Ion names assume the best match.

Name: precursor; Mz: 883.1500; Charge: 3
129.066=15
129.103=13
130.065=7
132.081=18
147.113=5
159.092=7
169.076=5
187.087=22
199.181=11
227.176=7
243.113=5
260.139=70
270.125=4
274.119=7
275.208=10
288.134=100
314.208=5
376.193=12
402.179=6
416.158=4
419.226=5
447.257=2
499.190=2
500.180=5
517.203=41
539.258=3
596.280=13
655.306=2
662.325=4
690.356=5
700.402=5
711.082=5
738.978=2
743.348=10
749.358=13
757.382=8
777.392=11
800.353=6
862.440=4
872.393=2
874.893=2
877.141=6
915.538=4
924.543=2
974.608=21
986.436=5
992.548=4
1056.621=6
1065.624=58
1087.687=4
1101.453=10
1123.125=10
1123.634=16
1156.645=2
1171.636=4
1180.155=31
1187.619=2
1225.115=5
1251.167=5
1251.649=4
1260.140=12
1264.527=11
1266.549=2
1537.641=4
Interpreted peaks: 288.13 [b2]; 260.14 [a2]; 1065.62 [y18^2+]; 517.20 [b4]; 1180.16 [y20^2+]; 974.61 [y8]; 1123.63 [y19^2+ iso1]; 129.10 [y1-H2O]; 275.21 [y2]; 1123.13 [y19^2+]; 159.09 [imm W]; 877.14 [parent-NH3^3+]; 402.18 [b3]; 800.35 [b7]; 1056.62 [y18-H2O^2+]; 147.11 [y1]; 700.40 [internal PFKVVE]; 500.18 [b4-NH3]; 1171.64 [y20-NH3^2+]; 915.54 [y15-NH3^2+]; 1087.69 [y9]; 270.13 [b2-H2O]; 416.16 [internal WND]; 655.31 [internal PSVQQD]; 499.19 [b4-H2O]
Matches:
1. TWNDPSVQQDIKFLPFKVVEKK via the M+1 peak: 0.90
Modifications: none
Source protein: Endoplasmic reticulum chaperone BiP (HSPA5, P11021)
Position in protein: 102-123
Species: Homo sapiens
Neutral mass: 2646.428 Da (M+1 peak)

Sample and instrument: The specimen is from Homo sapiens. Enzyme: trypsin. How were the ions fragmented? By HCD.